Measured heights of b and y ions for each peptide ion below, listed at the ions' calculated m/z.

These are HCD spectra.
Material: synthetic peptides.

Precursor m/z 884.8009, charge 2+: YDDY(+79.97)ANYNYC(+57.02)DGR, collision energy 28
<232.140, 38> y(2)
<279.098, 9> b(2)
<347.167, 23> y(3)
<394.124, 37> b(3)
<507.198, 49> y(4)
<637.154, 32> b(4)
<670.261, 49> y(5)
<708.191, 21> b(5)
<784.304, 100> y(6)
<822.234, 21> b(6)
<947.368, 81> y(7)
<985.298, 8> b(7)
<1061.411, 83> y(8)
<1132.448, 70> y(9)
<1375.477, 8> y(10)
<1490.504, 15> y(11)
<1605.531, 5> y(12)

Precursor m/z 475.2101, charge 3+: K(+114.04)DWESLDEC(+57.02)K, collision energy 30
<147.113, 6> y(1)
<272.629, 2> b(3)++
<276.110, 3> y(4)++
<307.143, 32> y(2)
<332.652, 6> y(5)++
<337.151, 2> b(4)++
<358.172, 20> b(2)
<376.168, 1> y(6)++
<380.667, 2> b(5)++
<436.186, 15> y(3)
<544.251, 28> b(3)
<551.213, 100> y(4)
<664.297, 25> y(5)
<673.294, 16> b(4)
<751.329, 44> y(6)
<760.326, 23> b(5)
<880.372, 5> y(7)

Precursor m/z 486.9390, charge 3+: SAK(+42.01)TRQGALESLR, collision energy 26
<159.076, 13> b(2)
<175.119, 2> y(1)
<293.669, 2> b(5)++
<309.184, 3> y(5)++
<329.182, 9> b(3)
<357.698, 2> b(6)++
<375.235, 8> y(3)
<386.209, 4> b(7)++
<421.728, 5> b(8)++
<478.270, 2> b(9)++
<504.278, 17> y(4)
<515.294, 8> y(9)++
<565.817, 64> y(10)++
<586.331, 2> b(5)
<617.362, 14> y(5)
<642.849, 3> b(12)++
<650.870, 100> y(11)++
<686.389, 12> y(12)++
<688.399, 3> y(6)
<745.420, 5> y(7)
<771.411, 2> b(7)
<842.448, 6> b(8)
<873.479, 2> y(8)

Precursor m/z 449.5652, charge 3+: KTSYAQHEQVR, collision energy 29
<175.119, 14> y(1)
<274.187, 4> y(2)
<334.677, 26> y(5)++
<398.707, 2> y(6)++
<402.246, 17> y(3)
<434.225, 22> y(7)++
<515.757, 33> y(8)++
<531.289, 44> y(4)
<559.273, 67> y(9)++
<609.797, 100> y(10)++
<668.347, 46> y(5)
<679.341, 3> b(6)
<796.406, 21> y(6)
<867.443, 26> y(7)
<1030.506, 7> y(8)

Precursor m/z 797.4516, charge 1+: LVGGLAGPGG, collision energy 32
<133.061, 2> y(2)
<213.160, 8> b(2)
<230.114, 100> y(3)
<270.181, 4> b(3)
<287.135, 62> y(4)
<327.203, 28> b(4)
<358.172, 32> y(5)
<440.287, 10> b(5)
<471.256, 5> y(6)
<511.324, 13> b(6)
<528.278, 3> y(7)
<568.345, 11> b(7)
<585.299, 12> y(8)
<665.398, 3> b(8)
<684.367, 3> y(9)
<722.420, 3> b(9)

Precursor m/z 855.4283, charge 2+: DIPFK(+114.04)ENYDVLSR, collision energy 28
<175.119, 2> y(1)
<229.118, 1> b(2)
<262.151, 2> y(2)
<326.171, 1> b(3)
<375.235, 2> y(3)
<474.303, 2> y(4)
<589.330, 1> y(5)
<619.312, 3> y(9)++
<692.846, 3> y(10)++
<741.373, 100> y(11)++
<797.915, 2> y(12)++
<866.437, 4> y(7)
<995.479, 8> y(8)
<1237.617, 5> y(9)
<1384.686, 2> y(10)
<1481.738, 4> y(11)

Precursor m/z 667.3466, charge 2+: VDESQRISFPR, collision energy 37
<175.119, 19> y(1)
<215.103, 18> b(2)
<272.172, 17> y(2)
<344.145, 5> b(3)
<388.232, 2> y(6)++
<419.240, 8> y(3)
<431.177, 2> b(4)
<452.262, 3> y(7)++
<495.778, 25> y(8)++
<506.272, 23> y(4)
<560.299, 100> y(9)++
<617.812, 5> y(10)++
<619.356, 23> y(5)
<715.337, 8> b(6)
<828.421, 2> b(7)
<915.453, 7> b(8)
<1062.521, 11> b(9)
<1159.574, 2> b(10)

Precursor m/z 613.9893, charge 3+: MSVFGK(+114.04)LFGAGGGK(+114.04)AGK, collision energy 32
<147.113, 6> y(1)
<204.134, 10> y(2)
<219.080, 29> b(2)
<275.171, 13> y(3)
<287.669, 3> y(5)++
<316.180, 7> y(6)++
<318.148, 13> b(3)
<344.690, 8> y(7)++
<380.209, 3> y(8)++
<408.720, 2> y(9)++
<465.217, 4> b(4)
<482.254, 4> y(10)++
<517.309, 6> y(4)
<574.331, 12> y(5)
<631.352, 28> y(6)
<659.865, 10> y(12)++
<688.374, 100> y(7)
<759.411, 27> y(8)
<761.910, 32> y(14)++
<811.444, 9> y(15)++
<816.432, 88> y(9)
<854.960, 12> y(16)++
<877.460, 8> b(7)
<963.501, 65> y(10)
<1076.585, 38> y(11)
<1318.723, 2> y(12)
<1375.744, 2> y(13)

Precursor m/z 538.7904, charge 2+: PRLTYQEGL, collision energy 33
<132.102, 81> y(1)
<189.123, 60> y(2)
<254.161, 19> b(2)
<316.182, 5> b(5)++
<318.166, 7> y(3)
<367.245, 7> b(3)
<380.211, 19> b(6)++
<444.732, 8> b(7)++
<468.293, 33> b(4)
<631.356, 67> b(5)
<759.415, 100> b(6)
<888.457, 62> b(7)
<945.479, 40> b(8)

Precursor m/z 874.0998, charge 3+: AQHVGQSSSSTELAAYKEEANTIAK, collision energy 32
<147.113, 29> y(1)
<200.103, 9> b(2)
<218.150, 39> y(2)
<331.234, 9> y(3)
<337.162, 100> b(3)
<432.282, 7> y(4)
<436.230, 38> b(4)
<493.252, 10> b(5)
<502.275, 9> y(9)++
<546.325, 8> y(5)
<583.806, 7> y(10)++
<600.268, 13> b(12)++
<617.362, 12> y(6)
<619.325, 7> y(11)++
<621.310, 17> b(6)
<654.843, 4> y(12)++
<656.810, 10> b(13)++
<692.329, 16> b(14)++
<708.342, 9> b(7)
<711.385, 6> y(13)++
<727.847, 3> b(15)++
<746.404, 14> y(7)
<795.374, 5> b(8)
<826.430, 4> y(15)++
<873.426, 3> b(17)++
<875.447, 33> y(8)
<882.406, 3> b(9)
<913.463, 5> y(17)++
<937.948, 4> b(18)++
<956.979, 4> y(18)++
<969.438, 6> b(10)
<1002.469, 5> b(19)++
<1003.542, 27> y(9)
<1037.987, 5> b(20)++
<1064.524, 5> y(20)++
<1093.035, 42> y(21)++
<1095.009, 6> b(21)++
<1142.569, 17> y(22)++
<1166.605, 25> y(10)
<1199.529, 17> b(12)
<1211.098, 7> y(23)++
<1237.642, 27> y(11)
<1308.679, 22> y(12)
<1312.613, 9> b(13)
<1383.650, 8> b(14)
<1421.763, 8> y(13)
<1454.687, 12> b(15)
<1550.806, 5> y(14)
<1617.750, 5> b(16)
<1738.886, 3> y(16)

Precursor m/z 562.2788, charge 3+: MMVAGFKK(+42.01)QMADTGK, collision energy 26
<147.113, 1> y(1)
<204.134, 2> y(2)
<263.088, 26> b(2)
<305.182, 7> y(3)
<362.157, 7> b(3)
<420.209, 2> y(4)
<491.246, 3> y(5)
<524.776, 4> y(9)++
<598.311, 5> y(10)++
<622.286, 3> y(6)
<626.821, 32> y(11)++
<662.340, 68> y(12)++
<711.874, 100> y(13)++
<750.345, 3> y(7)
<777.394, 31> y(14)++
<920.451, 5> y(8)
<1048.546, 2> y(9)

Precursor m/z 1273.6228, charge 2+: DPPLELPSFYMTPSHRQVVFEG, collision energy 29
<213.087, 14> b(2)
<310.140, 21> b(3)
<423.224, 17> b(4)
<552.266, 55> b(5)
<665.350, 100> b(6)
<762.403, 3> b(7)
<834.447, 7> y(7)
<941.451, 10> y(16)++
<996.504, 7> b(9)
<997.993, 7> y(17)++
<998.983, 17> b(17)++
<1155.591, 31> y(10)
<1159.567, 7> b(10)
<1216.109, 14> y(21)++
<1256.638, 14> y(11)

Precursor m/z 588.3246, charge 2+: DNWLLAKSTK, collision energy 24
<230.077, 40> b(2)
<335.193, 20> y(3)
<416.156, 60> b(3)
<473.790, 60> y(8)++
<529.241, 40> b(4)
<530.811, 60> y(9)++
<534.325, 40> y(5)
<647.409, 100> y(6)
<760.493, 80> y(7)
<946.572, 40> y(8)

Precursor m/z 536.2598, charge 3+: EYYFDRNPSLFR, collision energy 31
<175.119, 9> y(1)
<218.139, 1> y(3)++
<293.113, 6> b(2)
<310.182, 18> y(5)++
<322.187, 6> y(2)
<435.271, 17> y(3)
<445.254, 19> y(7)++
<502.767, 44> y(8)++
<522.303, 16> y(4)
<576.301, 99> y(9)++
<619.356, 21> y(5)
<657.833, 100> y(10)++
<733.399, 4> y(6)
<739.365, 8> y(11)++